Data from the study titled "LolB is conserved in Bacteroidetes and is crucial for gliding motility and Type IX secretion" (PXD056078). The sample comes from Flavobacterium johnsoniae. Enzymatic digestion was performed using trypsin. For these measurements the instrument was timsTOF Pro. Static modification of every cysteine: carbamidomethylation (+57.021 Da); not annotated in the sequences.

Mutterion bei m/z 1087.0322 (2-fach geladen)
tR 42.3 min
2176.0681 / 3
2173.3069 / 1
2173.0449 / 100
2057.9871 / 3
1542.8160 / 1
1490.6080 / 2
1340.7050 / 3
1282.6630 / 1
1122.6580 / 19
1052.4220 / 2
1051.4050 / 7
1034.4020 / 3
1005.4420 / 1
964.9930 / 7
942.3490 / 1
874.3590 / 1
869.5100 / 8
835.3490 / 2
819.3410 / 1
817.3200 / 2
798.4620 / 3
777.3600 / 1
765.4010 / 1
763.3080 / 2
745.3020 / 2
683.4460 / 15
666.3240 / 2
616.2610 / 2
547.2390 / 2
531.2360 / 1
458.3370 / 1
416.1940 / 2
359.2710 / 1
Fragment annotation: [(359.2710, "y3"), (458.3370, "y4"), (683.4460, "y7"), (798.4620, "y8"), (869.5100, "y9"), (1122.6580, "y12"), (1282.6630, "y13"), (416.1940, "b4"), (547.2390, "b5"), (763.3080, "b7"), (1051.4050, "b10"), (1490.6080, "b15"), (616.2610, "b6-H2O"), (745.3020, "b7-H2O"), (817.3200, "b8-NH3"), (874.3590, "b9-NH3"), (2173.0449, "parent")]
Possible identities:
1. NMGLMSEAGCPGVADPGAVIVK (fairly confident, 90%)
PTMs: only the fixed ones
Molecular formula: C91H153N25O30S3
Explained intensity: 83%
Bonds covered: 10 of 21
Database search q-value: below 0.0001
Measured neutral mass: 2172.050 Da